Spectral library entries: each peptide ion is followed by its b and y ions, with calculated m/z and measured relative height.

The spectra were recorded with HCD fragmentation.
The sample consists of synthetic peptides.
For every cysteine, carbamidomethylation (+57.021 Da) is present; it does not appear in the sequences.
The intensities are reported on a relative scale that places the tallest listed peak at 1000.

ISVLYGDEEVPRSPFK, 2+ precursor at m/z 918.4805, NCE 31
147.113: 84 = y1; 201.123: 289 = b2; 294.181: 12 = y2; 300.192: 699 = b3; 391.234: 96 = y3; 413.276: 241 = b4; 478.266: 72 = y4; 544.790: 12 = y9++; 576.339: 48 = b5; 602.304: 24 = y10++
630.815: 72 = y11++; 634.367: 48 = y5; 712.346: 301 = y12++; 731.420: 1000 = y6; 748.388: 24 = b7; 768.888: 253 = y13++; 818.422: 133 = y14++; 830.488: 229 = y7; 861.938: 108 = y15++; 959.531: 217 = y8
1006.473: 36 = b9; 1088.573: 289 = y9; 1105.541: 24 = b10; 1203.600: 169 = y10; 1260.622: 855 = y11; 1358.695: 36 = b12; 1423.685: 663 = y12; 1536.769: 133 = y13; 1635.838: 24 = y14

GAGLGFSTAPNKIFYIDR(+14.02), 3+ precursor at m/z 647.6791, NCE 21
129.066: 30 = b2; 186.087: 50 = b3; 299.171: 130 = b4; 356.193: 50 = b5; 364.192: 20 = y5++; 417.246: 20 = y3; 503.261: 40 = b6; 580.309: 80 = y4; 590.330: 110 = y9++; 607.830: 60 = b13++
625.848: 70 = y10++; 676.372: 80 = y11++; 681.364: 40 = b14++; 719.888: 290 = y12++; 727.377: 120 = y5; 762.378: 20 = b9; 793.422: 240 = y13++; 821.933: 1000 = y14++; 840.461: 10 = y6; 878.475: 50 = y15++
906.986: 180 = y16++

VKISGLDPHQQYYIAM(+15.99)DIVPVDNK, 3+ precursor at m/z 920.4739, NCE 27
147.113: 65 = y1; 228.171: 194 = b2; 261.156: 194 = y2; 341.255: 97 = b3; 357.213: 32 = b7++; 376.183: 129 = y3; 572.304: 1000 = y5; 598.392: 65 = b6; 602.328: 32 = b11++; 671.372: 129 = y6
683.859: 129 = b12++; 713.419: 387 = b7; 765.391: 194 = b13++; 784.456: 32 = y7; 821.933: 97 = b14++; 857.452: 65 = b15++; 899.483: 65 = y8; 930.969: 32 = b16++; 947.531: 32 = b9; 988.483: 129 = b17++
1024.001: 355 = y17++; 1045.025: 129 = b18++; 1046.519: 65 = y9; 1094.559: 161 = b19++; 1117.556: 226 = y10; 1166.568: 65 = y20++; 1210.084: 65 = y21++; 1230.640: 97 = y11; 1266.626: 129 = y22++; 1393.703: 97 = y12

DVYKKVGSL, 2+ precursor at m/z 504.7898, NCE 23
132.102: 40 = y1; 215.103: 310 = b2; 219.134: 70 = y2; 276.155: 40 = y3; 375.224: 30 = y4; 378.166: 60 = b3; 397.742: 1000 = y7++; 447.276: 450 = y8++; 503.319: 230 = y5; 631.414: 310 = y6
634.356: 40 = b5; 733.424: 60 = b6; 790.446: 40 = b7; 794.477: 560 = y7; 877.478: 20 = b8

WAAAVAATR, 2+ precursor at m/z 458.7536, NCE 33
175.119: 130 = y1; 258.124: 480 = b2; 276.167: 30 = y2; 329.161: 230 = b3; 347.204: 80 = y3; 400.198: 40 = b4; 418.241: 370 = y4; 517.309: 290 = y5; 588.346: 430 = y6; 659.383: 1000 = y7
730.421: 540 = y8

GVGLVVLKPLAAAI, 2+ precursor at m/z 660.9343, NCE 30
132.102: 300 = y1; 157.097: 260 = b2; 203.139: 680 = y2; 214.119: 920 = b3; 274.176: 100 = y3; 327.203: 970 = b4; 426.271: 620 = b5; 524.350: 100 = b11++; 525.340: 330 = b6; 555.350: 660 = y6
638.424: 270 = b7; 683.445: 520 = y7; 796.529: 470 = y8; 863.571: 310 = b9; 895.598: 1000 = y9; 976.655: 100 = b10; 994.666: 620 = y10; 1047.693: 200 = b11; 1118.730: 240 = b12; 1164.771: 110 = y12
1189.767: 210 = b13

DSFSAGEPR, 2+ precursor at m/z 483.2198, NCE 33
175.119: 60 = y1; 203.066: 120 = b2; 272.172: 550 = y2; 350.135: 20 = b3; 401.214: 20 = y3; 437.167: 20 = b4; 458.236: 420 = y4; 529.273: 500 = y5; 616.305: 1000 = y6; 763.373: 200 = y7

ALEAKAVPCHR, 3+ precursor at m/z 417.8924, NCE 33
175.119: 150 = y1; 185.128: 140 = b2; 285.134: 190 = y4++; 312.178: 90 = y2; 314.171: 40 = b3; 385.208: 30 = b4; 434.235: 90 = y7++; 469.753: 70 = y8++; 472.209: 150 = y3; 513.303: 40 = b5
534.274: 60 = y9++; 569.261: 1000 = y4; 584.340: 70 = b6; 590.816: 30 = y10++; 668.330: 180 = y5; 683.409: 20 = b7; 739.367: 290 = y6; 867.462: 30 = y7; 938.499: 10 = y8

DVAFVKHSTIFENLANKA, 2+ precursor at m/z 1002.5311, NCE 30
215.103: 389 = b2; 218.150: 333 = y2; 286.140: 1000 = b3; 332.193: 407 = y3; 403.230: 259 = y4; 433.208: 741 = b4; 516.314: 111 = y5; 532.277: 241 = b5; 623.335: 56 = b11++; 630.357: 148 = y6
687.856: 74 = b12++; 736.896: 167 = y13++; 744.878: 296 = b13++; 759.400: 111 = y7; 786.431: 37 = y14++; 801.420: 111 = b14++; 836.938: 56 = b15++; 859.965: 93 = y15++; 884.462: 148 = b8; 893.960: 130 = b16++
895.483: 93 = y16++; 906.468: 204 = y8; 945.018: 56 = y17++; 958.007: 130 = b17++; 985.510: 167 = b9; 1019.552: 56 = y9; 1098.594: 204 = b10; 1120.600: 93 = y10; 1207.632: 259 = y11; 1245.663: 93 = b11
1344.691: 426 = y12; 1374.705: 74 = b12; 1472.786: 167 = y13; 1488.748: 74 = b13; 1601.832: 93 = b14; 1672.869: 74 = b15

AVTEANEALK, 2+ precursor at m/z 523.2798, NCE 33
147.113: 90 = y1; 171.113: 330 = b2; 260.197: 80 = y2; 272.160: 60 = b3; 331.234: 120 = y3; 438.227: 30 = y8++; 460.277: 60 = y4; 574.320: 140 = y5; 645.357: 600 = y6; 774.399: 330 = y7
875.447: 1000 = y8; 974.515: 20 = y9